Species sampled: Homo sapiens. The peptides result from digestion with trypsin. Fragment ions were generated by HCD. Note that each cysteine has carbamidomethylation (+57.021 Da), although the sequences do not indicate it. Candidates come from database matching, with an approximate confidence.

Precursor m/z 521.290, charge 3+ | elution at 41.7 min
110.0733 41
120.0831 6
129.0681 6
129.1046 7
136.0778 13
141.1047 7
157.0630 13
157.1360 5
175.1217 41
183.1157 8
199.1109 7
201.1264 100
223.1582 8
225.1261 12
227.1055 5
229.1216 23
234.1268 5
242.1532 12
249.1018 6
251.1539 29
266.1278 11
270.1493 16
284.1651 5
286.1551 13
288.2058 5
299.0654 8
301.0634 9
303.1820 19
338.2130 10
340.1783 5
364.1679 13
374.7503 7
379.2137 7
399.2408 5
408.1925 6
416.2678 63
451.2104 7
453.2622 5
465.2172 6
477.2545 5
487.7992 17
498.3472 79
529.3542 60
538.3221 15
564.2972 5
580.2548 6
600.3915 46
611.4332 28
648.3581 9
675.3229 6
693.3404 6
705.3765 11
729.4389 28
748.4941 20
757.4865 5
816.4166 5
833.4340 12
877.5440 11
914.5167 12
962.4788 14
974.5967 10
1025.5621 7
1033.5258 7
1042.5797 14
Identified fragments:
175.1217,y1
303.1820,y2
416.2678,y3
529.3542,y4
600.3915,y5
729.4389,y6
914.5167,y8
1042.5797,y9
157.0630,b1
270.1493,b2
648.3581,b5
705.3765,b6
833.4340,b7
962.4788,b8
1033.5258,b9
286.1551,y2-NH3
399.2408,y3-NH3
1025.5621,y9-NH3
816.4166,b7-NH3
129.0681,a1
242.1532,a2
223.1582,internal-LH-CO
251.1539,internal-LH
266.1278,internal-HQ
379.2137,internal-LHQ
451.2104,internal-HQGQ
110.0733,immonium H
Peptide call: [+42.0106]-NILHQGQEAILQR
Confidence in the match: near certain, 99%
Mods: acetylation on the N-terminus
Formula: C67H112N22O21
Calculated mass: 1560.8372 Da
Explained intensity: 51%
Protein match: m7GpppX diphosphatase (DCPS, Q96C86)
Taxon: Homo sapiens
Neutral mass: 1560.848 Da
Order taken from the database: L3-H4